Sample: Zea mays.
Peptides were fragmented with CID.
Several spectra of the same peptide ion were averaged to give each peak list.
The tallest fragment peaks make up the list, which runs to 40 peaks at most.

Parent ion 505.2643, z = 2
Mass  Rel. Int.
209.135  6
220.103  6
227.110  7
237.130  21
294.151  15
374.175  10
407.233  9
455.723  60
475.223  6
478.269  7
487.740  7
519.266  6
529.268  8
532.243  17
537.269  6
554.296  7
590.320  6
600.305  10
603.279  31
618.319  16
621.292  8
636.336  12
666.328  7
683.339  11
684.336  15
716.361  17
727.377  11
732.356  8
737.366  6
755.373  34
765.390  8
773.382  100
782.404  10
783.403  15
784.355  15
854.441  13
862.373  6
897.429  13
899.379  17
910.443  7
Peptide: VHGLAGTFAH [confident, 99%]
Mods: none; Calculated monoisotopic mass: 1008.5141 Da; Cleavages seen: 9 of 9; Order not fixed by the main ion series: none
Annotation: 227.110: y2 | 374.175: y3 | 475.223: y4 | 532.243: y5 | 603.279: y6 | 716.361: y7 | 773.382: y8 | 910.443: y9 | 455.723: y9(2+) | 237.130: b2 | 294.151: b3 | 407.233: b4 | 478.269: b5 | 636.336: b7 | 783.403: b8 | 854.441: b9 | 755.373: y8-H2O | 618.319: b7-H2O | 765.390: b8-H2O | 209.135: a2